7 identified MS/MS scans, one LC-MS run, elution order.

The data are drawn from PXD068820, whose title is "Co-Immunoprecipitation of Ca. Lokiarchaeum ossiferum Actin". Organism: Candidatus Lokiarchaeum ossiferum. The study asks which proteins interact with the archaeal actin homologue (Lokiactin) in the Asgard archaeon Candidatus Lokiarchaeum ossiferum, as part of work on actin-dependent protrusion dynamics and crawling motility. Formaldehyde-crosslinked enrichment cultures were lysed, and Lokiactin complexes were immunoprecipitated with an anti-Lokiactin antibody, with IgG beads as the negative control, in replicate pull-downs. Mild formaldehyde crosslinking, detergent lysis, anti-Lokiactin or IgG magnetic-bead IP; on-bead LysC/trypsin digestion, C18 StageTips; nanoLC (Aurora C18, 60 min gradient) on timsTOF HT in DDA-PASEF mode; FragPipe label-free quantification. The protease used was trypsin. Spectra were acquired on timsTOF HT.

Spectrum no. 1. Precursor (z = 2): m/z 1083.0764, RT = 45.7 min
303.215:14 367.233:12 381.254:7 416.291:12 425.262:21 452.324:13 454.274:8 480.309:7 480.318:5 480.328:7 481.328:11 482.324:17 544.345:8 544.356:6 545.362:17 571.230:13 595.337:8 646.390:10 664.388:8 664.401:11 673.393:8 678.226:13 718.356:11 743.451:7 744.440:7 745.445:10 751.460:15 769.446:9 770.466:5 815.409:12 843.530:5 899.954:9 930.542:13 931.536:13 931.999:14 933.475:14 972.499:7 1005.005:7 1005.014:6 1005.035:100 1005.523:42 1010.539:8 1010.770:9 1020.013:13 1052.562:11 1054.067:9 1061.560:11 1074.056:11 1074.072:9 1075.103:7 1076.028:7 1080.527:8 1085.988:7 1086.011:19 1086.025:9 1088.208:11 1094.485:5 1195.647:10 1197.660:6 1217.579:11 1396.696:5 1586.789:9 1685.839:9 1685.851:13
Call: GVPLLTTSSDTYSVAEQIRK (0.99)
Formula: C94H157N25O33; Precursor mass error: +0.3 ppm; Bond coverage: 10 of 19; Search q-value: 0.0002; Neutral mass: 2164.138 Da
Assignments:
303.215 14 y2
367.233 12 b4
381.254 7 ?
416.291 12 y3
425.262 21 ?
452.324 13 a5
454.274 8 ?
480.309 7 ?
480.318 5 b5
480.328 7 ?
481.328 11 ?
482.324 17 ?
544.345 8 ?
544.356 6 y4
545.362 17 ?
571.230 13 ?
595.337 8 ?
646.390 10 ?
664.388 8 ?
664.401 11 b7-18
673.393 8 y5
678.226 13 ?
718.356 11 ?
743.451 7 ?
744.440 7 y6
745.445 10 ?
751.460 15 ?
769.446 9 b8
770.466 5 ?
815.409 12 ?
843.530 5 ?
899.954 9 y16(2+)
930.542 13 y8
931.536 13 ?
931.999 14 ?
933.475 14 ?
972.499 7 ?
1005.005 7 ?
1005.014 6 ?
1005.035 100 y18(2+)
1005.523 42 ?
1010.539 8 ?
1010.770 9 ?
1020.013 13 ?
1052.562 11 ?
1054.067 9 ?
1061.560 11 ?
1074.056 11 ?
1074.072 9 precursor-18(2+)
1075.103 7 ?
1076.028 7 ?
1080.527 8 ?
1085.988 7 ?
1086.011 19 ?
1086.025 9 ?
1088.208 11 ?
1094.485 5 ?
1195.647 10 ?
1197.660 6 ?
1217.579 11 ?
1396.696 5 y12
1586.789 9 ?
1685.839 9 y15
1685.851 13 ?

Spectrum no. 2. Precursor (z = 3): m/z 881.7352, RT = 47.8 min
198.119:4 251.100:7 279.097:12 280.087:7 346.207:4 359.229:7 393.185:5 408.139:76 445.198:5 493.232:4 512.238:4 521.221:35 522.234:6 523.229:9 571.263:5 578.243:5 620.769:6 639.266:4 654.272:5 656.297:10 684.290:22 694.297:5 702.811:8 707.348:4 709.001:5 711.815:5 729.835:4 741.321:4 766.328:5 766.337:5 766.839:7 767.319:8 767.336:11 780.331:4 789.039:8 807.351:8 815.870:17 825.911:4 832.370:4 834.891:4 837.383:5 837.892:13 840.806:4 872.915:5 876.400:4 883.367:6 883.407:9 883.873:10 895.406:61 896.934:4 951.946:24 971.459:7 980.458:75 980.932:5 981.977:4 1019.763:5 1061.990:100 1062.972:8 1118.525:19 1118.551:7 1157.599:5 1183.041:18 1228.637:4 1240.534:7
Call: DYELYGIDSDDEALQSAHQFAQK (0.90)
Formula: C115H167N29O43; Precursor mass error: +2.5 ppm; Bond coverage: 10 of 22; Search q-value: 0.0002; Neutral mass: 2642.184 Da
Assignments:
198.119 4 ?
251.100 7 a2
279.097 12 b2
280.087 7 ?
346.207 4 y3
359.229 7 ?
393.185 5 ?
408.139 76 b3
445.198 5 ?
493.232 4 a4
512.238 4 ?
521.221 35 b4
522.234 6 ?
523.229 9 ?
571.263 5 ?
578.243 5 ?
620.769 6 ?
639.266 4 ?
654.272 5 ?
656.297 10 ?
684.290 22 b5
694.297 5 ?
702.811 8 ?
707.348 4 ?
709.001 5 ?
711.815 5 ?
729.835 4 ?
741.321 4 b6
766.328 5 ?
766.337 5 ?
766.839 7 ?
767.319 8 ?
767.336 11 ?
780.331 4 ?
789.039 8 y21(3+)
807.351 8 ?
815.870 17 ?
825.911 4 ?
832.370 4 ?
834.891 4 ?
837.383 5 ?
837.892 13 y15(2+)
840.806 4 ?
872.915 5 ?
876.400 4 ?
883.367 6 ?
883.407 9 ?
883.873 10 ?
895.406 61 y16(2+)
896.934 4 ?
951.946 24 y17(2+)
971.459 7 y18-18(2+)
980.458 75 y18(2+)
980.932 5 ?
981.977 4 ?
1019.763 5 ?
1061.990 100 y19(2+)
1062.972 8 ?
1118.525 19 y20(2+)
1118.551 7 ?
1157.599 5 y10
1183.041 18 y21(2+)
1228.637 4 y11
1240.534 7 b22-17(2+)

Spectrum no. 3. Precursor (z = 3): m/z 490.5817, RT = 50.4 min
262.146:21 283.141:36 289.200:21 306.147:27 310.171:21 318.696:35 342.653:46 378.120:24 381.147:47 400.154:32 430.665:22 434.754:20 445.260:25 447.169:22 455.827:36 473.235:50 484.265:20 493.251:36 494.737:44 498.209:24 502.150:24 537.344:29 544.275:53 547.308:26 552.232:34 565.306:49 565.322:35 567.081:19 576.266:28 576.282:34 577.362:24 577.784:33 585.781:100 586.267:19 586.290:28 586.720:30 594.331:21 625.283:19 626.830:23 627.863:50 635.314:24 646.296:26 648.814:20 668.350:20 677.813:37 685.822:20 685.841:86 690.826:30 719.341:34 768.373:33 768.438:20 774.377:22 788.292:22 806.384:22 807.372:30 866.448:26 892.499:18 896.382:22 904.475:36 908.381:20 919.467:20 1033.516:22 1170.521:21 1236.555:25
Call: VSIHNLSDFFYK (0.99)
Formula: C70H100N16O19; Precursor mass error: -8.0 ppm; Bond coverage: 8 of 11; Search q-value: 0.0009; Neutral mass: 1468.723 Da
Assignments:
262.146 21 ?
283.141 36 ?
289.200 21 ?
306.147 27 ?
310.171 21 y2
318.696 35 ?
342.653 46 ?
378.120 24 ?
381.147 47 ?
400.154 32 ?
430.665 22 ?
434.754 20 ?
445.260 25 ?
447.169 22 ?
455.827 36 ?
473.235 50 ?
484.265 20 ?
493.251 36 ?
494.737 44 ?
498.209 24 ?
502.150 24 ?
537.344 29 ?
544.275 53 ?
547.308 26 ?
552.232 34 ?
565.306 49 ?
565.322 35 ?
567.081 19 ?
576.266 28 ?
576.282 34 ?
577.362 24 ?
577.784 33 ?
585.781 100 y9(2+)
586.267 19 ?
586.290 28 ?
586.720 30 ?
594.331 21 ?
625.283 19 ?
626.830 23 ?
627.863 50 ?
635.314 24 ?
646.296 26 ?
648.814 20 ?
668.350 20 ?
677.813 37 ?
685.822 20 ?
685.841 86 y11(2+)
690.826 30 ?
719.341 34 y5
768.373 33 ?
768.438 20 ?
774.377 22 ?
788.292 22 ?
806.384 22 y6
807.372 30 ?
866.448 26 b8
892.499 18 ?
896.382 22 ?
904.475 36 ?
908.381 20 ?
919.467 20 y7
1033.516 22 y8
1170.521 21 ?
1236.555 25 ?

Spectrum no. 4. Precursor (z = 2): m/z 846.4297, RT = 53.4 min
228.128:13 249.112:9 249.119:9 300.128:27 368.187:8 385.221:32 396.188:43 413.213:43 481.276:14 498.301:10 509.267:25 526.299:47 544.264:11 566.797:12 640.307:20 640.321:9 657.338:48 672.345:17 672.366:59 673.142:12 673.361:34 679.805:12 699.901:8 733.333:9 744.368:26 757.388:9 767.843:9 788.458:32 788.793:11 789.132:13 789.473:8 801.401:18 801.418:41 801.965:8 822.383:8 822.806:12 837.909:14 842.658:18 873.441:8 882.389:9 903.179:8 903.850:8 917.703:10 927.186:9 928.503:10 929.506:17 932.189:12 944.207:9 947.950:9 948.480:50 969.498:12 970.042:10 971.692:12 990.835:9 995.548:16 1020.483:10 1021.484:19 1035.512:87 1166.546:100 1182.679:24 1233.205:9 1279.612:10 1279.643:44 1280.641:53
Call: GGANIIMSFEPSEAIR (0.90)
Formula: C73H118N20O24S; Precursor mass error: +5.9 ppm; Bond coverage: 7 of 15; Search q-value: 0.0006; Neutral mass: 1690.845 Da
Assignments:
228.128 13 ?
249.112 9 ?
249.119 9 ?
300.128 27 b4
368.187 8 ?
385.221 32 a5
396.188 43 b5-17
413.213 43 b5
481.276 14 ?
498.301 10 a6
509.267 25 b6-17
526.299 47 b6
544.264 11 ?
566.797 12 ?
640.307 20 b7-17
640.321 9 y11(2+)
657.338 48 b7
672.345 17 ?
672.366 59 y6
673.142 12 ?
673.361 34 ?
679.805 12 ?
699.901 8 ?
733.333 9 ?
744.368 26 b8
757.388 9 ?
767.843 9 ?
788.458 32 ?
788.793 11 ?
789.132 13 ?
789.473 8 ?
801.401 18 ?
801.418 41 y7
801.965 8 ?
822.383 8 ?
822.806 12 ?
837.909 14 precursor-17(2+)
842.658 18 ?
873.441 8 b9-18
882.389 9 ?
903.179 8 ?
903.850 8 ?
917.703 10 ?
927.186 9 ?
928.503 10 ?
929.506 17 ?
932.189 12 ?
944.207 9 ?
947.950 9 ?
948.480 50 y8
969.498 12 ?
970.042 10 ?
971.692 12 ?
990.835 9 ?
995.548 16 ?
1020.483 10 b10
1021.484 19 ?
1035.512 87 y9
1166.546 100 y10
1182.679 24 ?
1233.205 9 ?
1279.612 10 ?
1279.643 44 y11
1280.641 53 y11 iso1

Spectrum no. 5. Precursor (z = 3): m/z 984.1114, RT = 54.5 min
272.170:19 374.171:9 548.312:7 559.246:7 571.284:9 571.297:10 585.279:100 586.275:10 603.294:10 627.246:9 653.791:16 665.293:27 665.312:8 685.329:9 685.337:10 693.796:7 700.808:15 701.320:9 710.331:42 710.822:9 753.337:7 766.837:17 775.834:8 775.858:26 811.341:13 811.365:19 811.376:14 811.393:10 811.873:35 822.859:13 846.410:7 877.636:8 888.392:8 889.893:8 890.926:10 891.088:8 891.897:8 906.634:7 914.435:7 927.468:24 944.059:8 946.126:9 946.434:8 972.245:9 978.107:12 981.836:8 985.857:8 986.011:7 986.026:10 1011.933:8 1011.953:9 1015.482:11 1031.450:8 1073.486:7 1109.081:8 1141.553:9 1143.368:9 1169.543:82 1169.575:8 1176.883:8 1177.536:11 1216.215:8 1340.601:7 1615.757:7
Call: EGNPNNYQFIEIMAC(cam)PGGC(cam)INGGGQPR (0.90)
Formula: C123H188N38O41S3; Precursor mass error: +5.7 ppm; Bond coverage: 9 of 26; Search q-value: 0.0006; Neutral mass: 2949.312 Da
Assignments:
272.170 19 y2
374.171 9 int. EIM
548.312 7 ?
559.246 7 ?
571.284 9 ?
571.297 10 y6
585.279 100 y12(2+)
586.275 10 ?
603.294 10 ?
627.246 9 ?
653.791 16 ?
665.293 27 y13(2+)
665.312 8 ?
685.329 9 ?
685.337 10 y7
693.796 7 ?
700.808 15 y14(2+)
701.320 9 ?
710.331 42 ?
710.822 9 ?
753.337 7 ?
766.837 17 ?
775.834 8 ?
775.858 26 ?
811.341 13 ?
811.365 19 ?
811.376 14 ?
811.393 10 ?
811.873 35 ?
822.859 13 y16(2+)
846.410 7 ?
877.636 8 ?
888.392 8 ?
889.893 8 ?
890.926 10 ?
891.088 8 ?
891.897 8 ?
906.634 7 ?
914.435 7 ?
927.468 24 ?
944.059 8 ?
946.126 9 ?
946.434 8 ?
972.245 9 ?
978.107 12 precursor-18(3+)
981.836 8 ?
985.857 8 ?
986.011 7 ?
986.026 10 ?
1011.933 8 ?
1011.953 9 ?
1015.482 11 y10
1031.450 8 ?
1073.486 7 ?
1109.081 8 ?
1141.553 9 ?
1143.368 9 ?
1169.543 82 y12
1169.575 8 ?
1176.883 8 ?
1177.536 11 b10
1216.215 8 ?
1340.601 7 ?
1615.757 7 ?

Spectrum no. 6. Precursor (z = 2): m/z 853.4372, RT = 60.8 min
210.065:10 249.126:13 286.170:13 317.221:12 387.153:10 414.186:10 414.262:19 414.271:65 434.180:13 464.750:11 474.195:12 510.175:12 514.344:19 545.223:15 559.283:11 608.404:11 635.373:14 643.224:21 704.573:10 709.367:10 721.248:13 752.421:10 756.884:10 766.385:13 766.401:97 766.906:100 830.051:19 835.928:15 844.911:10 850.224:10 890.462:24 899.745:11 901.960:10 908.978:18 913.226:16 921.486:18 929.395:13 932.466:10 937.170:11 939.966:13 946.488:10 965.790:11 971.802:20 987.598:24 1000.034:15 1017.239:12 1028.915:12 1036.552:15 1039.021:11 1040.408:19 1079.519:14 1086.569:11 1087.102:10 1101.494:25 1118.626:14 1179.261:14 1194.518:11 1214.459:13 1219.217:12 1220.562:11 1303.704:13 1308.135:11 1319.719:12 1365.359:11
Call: SSPMANMDFVIVPLGK (0.90)
Formula: C76H124N18O22S2; Precursor mass error: +1.1 ppm; Bond coverage: 7 of 15; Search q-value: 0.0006; Neutral mass: 1704.860 Da
Assignments:
210.065 10 ?
249.126 13 ?
286.170 13 ?
317.221 12 y3
387.153 10 ?
414.186 10 ?
414.262 19 ?
414.271 65 y4
434.180 13 ?
464.750 11 ?
474.195 12 b5
510.175 12 ?
514.344 19 ?
545.223 15 int. PMANM
559.283 11 ?
608.404 11 ?
635.373 14 ?
643.224 21 ?
704.573 10 ?
709.367 10 y13-17(2+)
721.248 13 ?
752.421 10 ?
756.884 10 ?
766.385 13 ?
766.401 97 y14(2+)
766.906 100 y14(2+) iso1
830.051 19 ?
835.928 15 ?
844.911 10 precursor-17(2+)
850.224 10 ?
890.462 24 ?
899.745 11 ?
901.960 10 ?
908.978 18 ?
913.226 16 ?
921.486 18 ?
929.395 13 ?
932.466 10 ?
937.170 11 ?
939.966 13 ?
946.488 10 ?
965.790 11 ?
971.802 20 ?
987.598 24 y9
1000.034 15 ?
1017.239 12 ?
1028.915 12 ?
1036.552 15 ?
1039.021 11 ?
1040.408 19 ?
1079.519 14 ?
1086.569 11 ?
1087.102 10 ?
1101.494 25 ?
1118.626 14 y10
1179.261 14 ?
1194.518 11 ?
1214.459 13 ?
1219.217 12 ?
1220.562 11 ?
1303.704 13 y12
1308.135 11 ?
1319.719 12 ?
1365.359 11 ?

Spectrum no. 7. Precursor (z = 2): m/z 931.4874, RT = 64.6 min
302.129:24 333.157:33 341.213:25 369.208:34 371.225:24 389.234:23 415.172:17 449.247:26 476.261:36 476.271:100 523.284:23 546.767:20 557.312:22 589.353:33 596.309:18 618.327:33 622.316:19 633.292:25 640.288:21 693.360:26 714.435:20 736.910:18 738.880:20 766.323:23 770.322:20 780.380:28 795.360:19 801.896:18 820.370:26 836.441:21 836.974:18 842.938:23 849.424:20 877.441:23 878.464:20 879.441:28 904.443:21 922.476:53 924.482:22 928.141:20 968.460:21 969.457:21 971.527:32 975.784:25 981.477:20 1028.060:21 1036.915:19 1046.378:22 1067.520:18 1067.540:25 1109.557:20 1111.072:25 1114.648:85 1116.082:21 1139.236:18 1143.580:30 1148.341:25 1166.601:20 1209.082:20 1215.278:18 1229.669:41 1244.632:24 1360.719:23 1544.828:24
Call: LSSVDMDALNQVISEIK (0.90)
Formula: C79H136N20O29S; Precursor mass error: +5.4 ppm; Bond coverage: 6 of 16; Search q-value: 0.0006; Neutral mass: 1860.960 Da
Assignments:
302.129 24 ?
333.157 33 ?
341.213 25 ?
369.208 34 b4-18
371.225 24 y3-18
389.234 23 y3
415.172 17 ?
449.247 26 ?
476.261 36 ?
476.271 100 y4
523.284 23 ?
546.767 20 ?
557.312 22 ?
589.353 33 y5
596.309 18 ?
618.327 33 ?
622.316 19 ?
633.292 25 b6
640.288 21 ?
693.360 26 ?
714.435 20 ?
736.910 18 ?
738.880 20 ?
766.323 23 ?
770.322 20 ?
780.380 28 ?
795.360 19 ?
801.896 18 ?
820.370 26 ?
836.441 21 ?
836.974 18 ?
842.938 23 ?
849.424 20 ?
877.441 23 ?
878.464 20 ?
879.441 28 ?
904.443 21 ?
922.476 53 precursor-18(2+)
924.482 22 ?
928.141 20 ?
968.460 21 ?
969.457 21 ?
971.527 32 ?
975.784 25 ?
981.477 20 ?
1028.060 21 ?
1036.915 19 ?
1046.378 22 ?
1067.520 18 ?
1067.540 25 ?
1109.557 20 ?
1111.072 25 ?
1114.648 85 y10
1116.082 21 ?
1139.236 18 ?
1143.580 30 ?
1148.341 25 ?
1166.601 20 ?
1209.082 20 ?
1215.278 18 ?
1229.669 41 y11
1244.632 24 ?
1360.719 23 y12
1544.828 24 ?